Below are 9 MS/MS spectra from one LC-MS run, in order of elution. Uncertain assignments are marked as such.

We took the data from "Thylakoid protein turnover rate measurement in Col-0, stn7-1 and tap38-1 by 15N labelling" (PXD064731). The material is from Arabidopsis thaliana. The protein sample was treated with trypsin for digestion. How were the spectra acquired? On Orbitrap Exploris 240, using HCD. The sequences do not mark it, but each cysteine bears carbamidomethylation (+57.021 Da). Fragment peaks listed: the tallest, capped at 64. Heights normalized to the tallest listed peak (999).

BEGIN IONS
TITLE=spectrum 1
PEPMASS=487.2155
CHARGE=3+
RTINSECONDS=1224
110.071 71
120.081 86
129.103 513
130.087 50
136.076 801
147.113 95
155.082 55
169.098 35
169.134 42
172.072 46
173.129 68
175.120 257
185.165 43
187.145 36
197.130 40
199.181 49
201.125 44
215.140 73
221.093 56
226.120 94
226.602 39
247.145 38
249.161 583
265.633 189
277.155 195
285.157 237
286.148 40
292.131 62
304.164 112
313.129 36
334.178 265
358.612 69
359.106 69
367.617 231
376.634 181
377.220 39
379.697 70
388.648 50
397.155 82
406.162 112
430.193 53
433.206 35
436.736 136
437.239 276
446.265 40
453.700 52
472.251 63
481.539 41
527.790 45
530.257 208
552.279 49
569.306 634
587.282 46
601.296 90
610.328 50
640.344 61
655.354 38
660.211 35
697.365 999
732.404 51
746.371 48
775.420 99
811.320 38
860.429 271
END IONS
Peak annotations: y1 = 175.120 | y2 = 304.164 | y3 = 433.206 | y4 = 530.257 | y4++ = 265.633 | y5 = 601.296 | y7 = 811.320 | y7++ = 406.162 | y7-H2O++ = 397.155 | y8-H2O++ = 453.700 | precursor-NH3+++ = 481.539 | immonium Y = 136.076
Candidates, best first: {"KYDEIDAAPEER with an aluminium ion in place of three protons (+23.958 Da) (unlocalised)": "very likely"}

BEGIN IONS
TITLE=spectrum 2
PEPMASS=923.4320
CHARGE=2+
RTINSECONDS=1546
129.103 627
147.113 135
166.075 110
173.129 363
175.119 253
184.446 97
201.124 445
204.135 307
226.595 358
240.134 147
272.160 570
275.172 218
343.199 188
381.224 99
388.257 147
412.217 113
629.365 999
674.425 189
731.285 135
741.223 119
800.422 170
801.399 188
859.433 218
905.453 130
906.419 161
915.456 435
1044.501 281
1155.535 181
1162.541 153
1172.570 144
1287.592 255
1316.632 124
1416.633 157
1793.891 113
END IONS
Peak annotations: y1 = 147.113 | y2 = 204.135 | y3 = 275.172 | y4 = 388.257 | y7 = 629.365 | y9 = 800.422 | y10 = 915.456 | y11 = 1044.501 | y13 = 1287.592 | y14 = 1416.633 | b2 = 201.124 | b3 = 272.160 | b4 = 343.199 | y1-H2O = 129.103 | y12-NH3 = 1155.535 | b5-H2O = 412.217 | a2 = 173.129
Candidates, best first: {"SLAASEDQEN[Deamidated]GNPGSLAGK": "very likely", "SLAASEDQENGN[Deamidated]PGSLAGK": "long shot"}
The fragments leave the site open.
Modifications: deamidation on N10
Theoretical neutral mass: 1844.8388 Da
Residues the ladder does not order: S1-L2, D7-Q8, G11-N12, P13-S15

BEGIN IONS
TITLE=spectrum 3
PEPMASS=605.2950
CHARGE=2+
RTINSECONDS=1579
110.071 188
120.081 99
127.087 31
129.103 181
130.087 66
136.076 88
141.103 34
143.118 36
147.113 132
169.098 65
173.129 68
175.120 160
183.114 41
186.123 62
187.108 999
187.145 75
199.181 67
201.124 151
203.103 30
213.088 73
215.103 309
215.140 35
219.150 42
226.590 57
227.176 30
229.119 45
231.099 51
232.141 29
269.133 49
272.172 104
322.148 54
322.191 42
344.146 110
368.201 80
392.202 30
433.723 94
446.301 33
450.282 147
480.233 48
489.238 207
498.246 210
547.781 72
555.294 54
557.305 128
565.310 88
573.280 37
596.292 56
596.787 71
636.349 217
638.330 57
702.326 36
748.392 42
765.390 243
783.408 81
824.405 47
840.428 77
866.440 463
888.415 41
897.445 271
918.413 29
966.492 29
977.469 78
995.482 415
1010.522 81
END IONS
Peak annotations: y1 = 175.120 | y2 = 322.191 | y3 = 450.282 | y4 = 565.310 | y5 = 636.349 | y6 = 765.390 | y7 = 866.440 | y7++ = 433.723 | y8 = 995.482 | y8++ = 498.246 | y9++ = 547.781 | b2 = 215.103 | b3 = 344.146 | y8-H2O = 977.469 | y8-H2O++ = 489.238 | a2 = 187.108 | precursor-H2O++ = 596.292 | VE-CO internal = 201.124 | ET-CO internal = 203.103 | ET-H2O internal = 213.088 | VE internal = 229.119 | ET internal = 231.099 | immonium F = 120.081 | precursor-H2O++ iso1 = 596.787
Candidates, best first: {"N[Deamidated]VETEADKFR": "near certain"}
Modifications: deamidation on N1
Theoretical neutral mass: 1208.5673 Da
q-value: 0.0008
Residues the ladder does not order: none

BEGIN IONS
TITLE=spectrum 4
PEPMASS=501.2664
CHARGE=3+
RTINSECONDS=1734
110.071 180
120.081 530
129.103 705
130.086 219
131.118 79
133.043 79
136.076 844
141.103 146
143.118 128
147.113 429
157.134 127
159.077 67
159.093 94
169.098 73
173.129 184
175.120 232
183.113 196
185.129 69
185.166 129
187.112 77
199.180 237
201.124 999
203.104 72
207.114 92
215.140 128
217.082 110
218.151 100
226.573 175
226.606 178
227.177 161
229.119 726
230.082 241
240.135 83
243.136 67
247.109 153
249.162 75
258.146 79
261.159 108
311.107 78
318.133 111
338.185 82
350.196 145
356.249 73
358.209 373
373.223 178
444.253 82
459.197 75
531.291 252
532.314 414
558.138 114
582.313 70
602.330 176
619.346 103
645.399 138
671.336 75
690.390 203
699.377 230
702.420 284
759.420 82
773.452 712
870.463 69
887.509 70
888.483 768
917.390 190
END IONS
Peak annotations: y1 = 175.120 | y3 = 373.223 | y3++ = 187.112 | y4 = 444.253 | y5 = 531.291 | y6 = 602.330 | y7 = 699.377 | y7++ = 350.196 | b2 = 227.177 | a2 = 199.180 | immonium C(cam) = 133.043
Candidates, best first: {"ILLCQSSPASAPTR via the M+1 peak": "likely", "ILLCQ[Deamidated]SSPASAPTR": "long shot"}
The extra dalton could be deamidation or an isotope peak.

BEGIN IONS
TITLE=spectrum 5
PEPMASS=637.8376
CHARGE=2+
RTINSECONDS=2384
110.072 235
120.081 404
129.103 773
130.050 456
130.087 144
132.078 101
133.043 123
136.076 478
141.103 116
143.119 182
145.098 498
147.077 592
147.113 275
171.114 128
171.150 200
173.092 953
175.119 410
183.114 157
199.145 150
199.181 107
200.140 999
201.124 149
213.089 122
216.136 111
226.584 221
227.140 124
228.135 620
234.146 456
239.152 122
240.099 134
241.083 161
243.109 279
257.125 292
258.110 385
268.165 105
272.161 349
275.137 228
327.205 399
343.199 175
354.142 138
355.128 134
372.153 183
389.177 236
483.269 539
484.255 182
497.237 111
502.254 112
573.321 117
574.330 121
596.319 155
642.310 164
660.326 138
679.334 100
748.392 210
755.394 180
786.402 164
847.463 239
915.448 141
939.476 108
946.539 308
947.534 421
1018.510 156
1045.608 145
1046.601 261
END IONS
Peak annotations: y1 = 147.077 | y2 = 275.137 | y3 = 389.177 | y4 = 502.254 | b2 = 173.092 | b3 = 272.161 | b4 = 343.199 | b7 = 660.326 | y1-NH3 = 130.050 | y2-H2O = 257.125 | y2-NH3 = 258.110 | y3-NH3 = 372.153 | y4-H2O = 484.255 | y8-NH3 = 915.448 | b7-H2O = 642.310 | b8-H2O = 755.394 | a2 = 145.098
Candidates, best first: {"TAVATDTILNQQ": "near certain"}
Modifications: none
Theoretical neutral mass: 1273.6514 Da
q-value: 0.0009
Residues the ladder does not order: T1-A2, T5-T7

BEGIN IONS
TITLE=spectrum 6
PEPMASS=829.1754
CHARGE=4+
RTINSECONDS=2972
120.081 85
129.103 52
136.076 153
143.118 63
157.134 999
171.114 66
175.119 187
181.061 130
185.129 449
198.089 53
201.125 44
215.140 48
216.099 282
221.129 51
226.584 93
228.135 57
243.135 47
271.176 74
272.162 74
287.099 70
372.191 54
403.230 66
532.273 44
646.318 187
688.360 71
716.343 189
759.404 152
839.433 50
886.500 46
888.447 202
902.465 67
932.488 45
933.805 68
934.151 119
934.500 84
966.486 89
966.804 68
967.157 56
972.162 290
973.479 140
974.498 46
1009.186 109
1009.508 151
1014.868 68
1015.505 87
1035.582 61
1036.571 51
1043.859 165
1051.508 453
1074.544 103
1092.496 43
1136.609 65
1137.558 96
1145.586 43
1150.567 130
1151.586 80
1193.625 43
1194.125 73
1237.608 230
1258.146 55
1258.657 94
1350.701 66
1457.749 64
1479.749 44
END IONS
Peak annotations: y1 = 175.119 | y3 = 403.230 | y4 = 532.273 | y5 = 646.318 | y6 = 759.404 | y7 = 888.447 | y8 = 1051.508 | y9 = 1150.567 | y10 = 1237.608 | y11 = 1350.701 | y12 = 1479.749 | y19++ = 1136.609 | y20++ = 1193.625 | y21++ = 1258.146 | y24+++ = 933.805 | y25++ = 1457.749 | y25+++ = 972.162 | y27+++ = 1043.859 | b2 = 185.129 | b3 = 272.162 | a2 = 157.134 | SQ-H2O internal = 198.089 | LS internal = 201.125 | IE-CO internal = 215.140 | SQ internal = 216.099 | NI internal = 228.135 | IE internal = 243.135 | N[Deamidated]GN internal = 287.099 | immonium Y = 136.076 | y20++ iso1 = 1194.125 | y21++ iso1 = 1258.657
Candidates, best first: {"ALSQN[Deamidated]GNIENPRPSKVQELSVYEINELDR": "likely", "ALSQNGN[Deamidated]IENPRPSKVQELSVYEINELDR": "long shot", "ALSQ[Deamidated]NGNIENPRPSKVQELSVYEINELDR": "long shot"}
The fragments leave the site open.

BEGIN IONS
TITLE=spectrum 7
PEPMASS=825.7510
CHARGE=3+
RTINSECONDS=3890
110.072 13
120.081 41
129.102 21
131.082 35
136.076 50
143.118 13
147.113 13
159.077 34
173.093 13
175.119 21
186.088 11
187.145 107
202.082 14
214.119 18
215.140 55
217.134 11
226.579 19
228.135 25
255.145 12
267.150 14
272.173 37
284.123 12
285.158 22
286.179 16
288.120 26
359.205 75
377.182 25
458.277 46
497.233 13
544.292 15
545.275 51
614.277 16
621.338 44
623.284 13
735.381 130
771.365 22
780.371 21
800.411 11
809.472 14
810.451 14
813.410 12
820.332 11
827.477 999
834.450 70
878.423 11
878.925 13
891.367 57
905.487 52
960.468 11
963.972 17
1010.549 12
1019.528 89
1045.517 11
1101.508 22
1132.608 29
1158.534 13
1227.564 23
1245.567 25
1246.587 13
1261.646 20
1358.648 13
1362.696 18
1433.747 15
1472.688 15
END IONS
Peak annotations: y1 = 147.113 | y4 = 545.275 | y8 = 960.468 | y15++ = 878.423 | b2 = 215.140 | b3 = 286.179 | b8 = 834.450 | b9 = 905.487 | y1-H2O = 129.102 | a2 = 187.145 | immonium H = 110.072 | immonium Y = 136.076 | y15++ iso1 = 878.925
Candidates, best first: {"TLATYGINAVCTHLGCVVPWN[Deamidated]K": "toss-up"}

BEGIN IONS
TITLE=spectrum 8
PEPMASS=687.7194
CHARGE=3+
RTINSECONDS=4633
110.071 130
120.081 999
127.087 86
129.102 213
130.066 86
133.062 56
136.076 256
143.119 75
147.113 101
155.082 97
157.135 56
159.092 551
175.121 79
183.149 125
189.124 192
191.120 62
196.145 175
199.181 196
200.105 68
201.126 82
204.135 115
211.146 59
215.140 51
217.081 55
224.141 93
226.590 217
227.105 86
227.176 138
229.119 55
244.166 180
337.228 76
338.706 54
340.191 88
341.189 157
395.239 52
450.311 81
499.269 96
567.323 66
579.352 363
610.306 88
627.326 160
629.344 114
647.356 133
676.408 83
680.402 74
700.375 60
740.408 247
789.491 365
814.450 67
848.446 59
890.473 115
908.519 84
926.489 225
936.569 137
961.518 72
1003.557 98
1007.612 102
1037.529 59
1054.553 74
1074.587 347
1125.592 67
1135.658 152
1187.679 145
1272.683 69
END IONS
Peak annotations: y1 = 147.113 | y2 = 204.135 | y5 = 499.269 | y6 = 627.326 | y7 = 740.408 | y8 = 926.489 | y9 = 1054.553 | y10 = 1125.592 | b5 = 579.352 | b6 = 676.408 | b7 = 789.491 | b8 = 936.569 | b10 = 1135.658 | y1-H2O = 129.102 | y6-NH3 = 610.306 | y9-NH3 = 1037.529 | b2-H2O = 224.141 | b3-H2O = 337.228 | b4-H2O = 450.311 | PI-CO internal = 183.149 | IL-CO internal = 199.181 | AQ internal = 200.105 | PI internal = 211.146 | IL internal = 227.176 | immonium H = 110.071 | immonium F = 120.081 | immonium W = 159.092
Candidates, best first: {"QILIE[Dehydrated]PIFAQWIQSAHGK": "likely"}

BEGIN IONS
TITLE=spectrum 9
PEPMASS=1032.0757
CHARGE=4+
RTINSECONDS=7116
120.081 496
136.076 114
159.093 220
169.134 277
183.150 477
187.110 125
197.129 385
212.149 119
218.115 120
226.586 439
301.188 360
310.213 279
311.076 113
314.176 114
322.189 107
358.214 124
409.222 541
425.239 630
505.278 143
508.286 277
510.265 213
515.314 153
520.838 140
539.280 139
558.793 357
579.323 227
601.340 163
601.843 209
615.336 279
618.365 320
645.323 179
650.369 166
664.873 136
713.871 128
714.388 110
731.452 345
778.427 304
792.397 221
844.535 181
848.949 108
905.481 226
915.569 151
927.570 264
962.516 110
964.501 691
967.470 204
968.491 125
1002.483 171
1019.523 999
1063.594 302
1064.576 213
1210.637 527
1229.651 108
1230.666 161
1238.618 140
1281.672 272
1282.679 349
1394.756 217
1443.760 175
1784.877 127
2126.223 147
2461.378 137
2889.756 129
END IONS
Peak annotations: y2 = 322.189 | y3 = 409.222 | y4 = 508.286 | y5 = 579.323 | y6 = 650.369 | y7 = 778.427 | y8 = 964.501 | y10 = 1210.637 | y11 = 1281.672 | y12 = 1394.756 | b6 = 645.323 | b7 = 792.397 | b8 = 905.481 | b9 = 1019.523 | b11 = 1229.651 | b13 = 1443.760 | b9-NH3 = 1002.483 | a2 = 183.150 | PV-CO internal = 169.134 | VS internal = 187.110 | PV internal = 197.129 | PIV internal = 310.213 | PLF internal = 358.214 | PIVD internal = 425.239 | PLFFL internal = 618.365 | PLFFLL internal = 731.452 | immonium F = 120.081 | immonium Y = 136.076 | immonium W = 159.093 | y11 iso1 = 1282.679
Candidates, best first: {"LPEAYAFLNPIVDVM[Oxidation]PVIPLFFLLLAFVWQAAVSFR via the M+2 peak": "very likely"}
Modifications: oxidation on M15
Theoretical neutral mass: 4122.2461 Da
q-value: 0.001
Residues the ladder does not order: L1-A6, P10-I11, V12-D13, V14-L24, F27-V28, F35-R36